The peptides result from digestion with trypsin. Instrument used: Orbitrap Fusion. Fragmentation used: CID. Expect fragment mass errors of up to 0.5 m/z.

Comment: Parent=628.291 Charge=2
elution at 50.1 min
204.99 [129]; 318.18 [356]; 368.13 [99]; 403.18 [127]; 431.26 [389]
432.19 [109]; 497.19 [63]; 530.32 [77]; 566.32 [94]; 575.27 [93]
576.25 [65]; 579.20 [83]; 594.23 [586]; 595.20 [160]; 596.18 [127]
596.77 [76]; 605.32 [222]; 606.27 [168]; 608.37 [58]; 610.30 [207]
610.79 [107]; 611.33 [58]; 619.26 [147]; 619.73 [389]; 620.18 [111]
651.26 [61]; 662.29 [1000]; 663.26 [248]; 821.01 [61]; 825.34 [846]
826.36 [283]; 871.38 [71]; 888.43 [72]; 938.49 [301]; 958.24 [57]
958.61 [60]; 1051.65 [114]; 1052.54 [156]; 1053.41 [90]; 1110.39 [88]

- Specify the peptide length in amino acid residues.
  12 amino acid residues.

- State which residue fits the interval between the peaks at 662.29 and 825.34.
  Spacing 163.05 -> tyrosine (Y), residue mass 163.06.

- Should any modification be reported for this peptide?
  Yes. Reportable: oxidation on M2 and carbamidomethylation on C10.

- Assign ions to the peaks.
  y6 = 605.32, y7 = 662.29, y8 = 825.34, y9 = 938.49, y10 = 1051.65, b2 = 204.99, b3 = 318.18, b4 = 431.26, b5 = 594.23, b6 = 651.26, b10 = 1052.54, a5 = 566.32, y4-H2O or a4 = 403.18, p-H2O²⁺ = 619.73, b4+i = 432.19, b5+i = 595.20, y7+i = 663.26, y8+i = 826.36, b10+i = 1053.41

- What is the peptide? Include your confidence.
  GM[+15.9949]LLYGPSGC[+57.0215]GK 0.99